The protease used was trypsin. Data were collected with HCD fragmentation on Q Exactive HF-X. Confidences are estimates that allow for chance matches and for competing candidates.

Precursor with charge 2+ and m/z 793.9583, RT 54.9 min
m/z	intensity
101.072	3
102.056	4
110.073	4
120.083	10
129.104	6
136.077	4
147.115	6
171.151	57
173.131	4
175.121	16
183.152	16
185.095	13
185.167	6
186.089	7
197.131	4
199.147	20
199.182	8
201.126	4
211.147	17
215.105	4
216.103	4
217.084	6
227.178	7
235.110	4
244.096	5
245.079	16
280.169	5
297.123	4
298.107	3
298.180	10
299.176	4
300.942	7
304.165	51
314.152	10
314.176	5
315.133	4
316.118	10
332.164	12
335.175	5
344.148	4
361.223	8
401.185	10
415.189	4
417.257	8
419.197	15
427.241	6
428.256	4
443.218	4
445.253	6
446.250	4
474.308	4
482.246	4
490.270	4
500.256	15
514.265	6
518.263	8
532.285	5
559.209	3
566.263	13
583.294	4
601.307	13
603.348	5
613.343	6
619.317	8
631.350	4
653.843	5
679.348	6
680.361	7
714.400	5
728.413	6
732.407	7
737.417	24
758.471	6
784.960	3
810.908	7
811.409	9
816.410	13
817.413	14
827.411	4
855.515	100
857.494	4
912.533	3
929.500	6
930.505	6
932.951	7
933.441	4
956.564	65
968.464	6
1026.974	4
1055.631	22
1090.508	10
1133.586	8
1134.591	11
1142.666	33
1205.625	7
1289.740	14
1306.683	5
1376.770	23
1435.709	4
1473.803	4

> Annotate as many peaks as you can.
[(175.121, "y1"), (361.223, "y3"), (474.308, "y4"), (758.471, "y7"), (855.515, "y8"), (428.256, "y8++"), (956.564, "y9"), (1055.631, "y10"), (1142.666, "y11"), (1289.740, "y12"), (1376.770, "y13"), (737.417, "y14++"), (211.147, "b2"), (298.180, "b3"), (445.253, "b4"), (532.285, "b5"), (631.350, "b6"), (732.407, "b7"), (728.413, "y14-H2O++"), (280.169, "b3-H2O"), (427.241, "b4-H2O"), (514.265, "b5-H2O"), (613.343, "b6-H2O"), (714.400, "b7-H2O"), (183.152, "a2"), (417.257, "a4"), (784.960, "precursor-H2O++"), (173.131, "int(VT-CO)"), (185.095, "int(PS)"), (186.089, "int(GQ)"), (201.126, "int(VT)"), (235.110, "int(SF)"), (314.152, "int(PSF-H2O)"), (332.164, "int(PSF)"), (419.197, "int(PSFS)"), (619.317, "int(PSFSVT)"), (101.072, "imm Q"), (120.083, "imm F")]

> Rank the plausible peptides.
#1 IPSFSVTPGQVISVR [0.99]

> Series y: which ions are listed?
y1, y3, y4, y7, y8, y9, y10, y11, y12, y13 and y14.

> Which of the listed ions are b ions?
b2, b3, b4, b5, b6 and b7.

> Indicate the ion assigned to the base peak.
The peak at m/z 855.515 comes from y8, that is, the last 8 residues (PGQVISVR), charge 1+.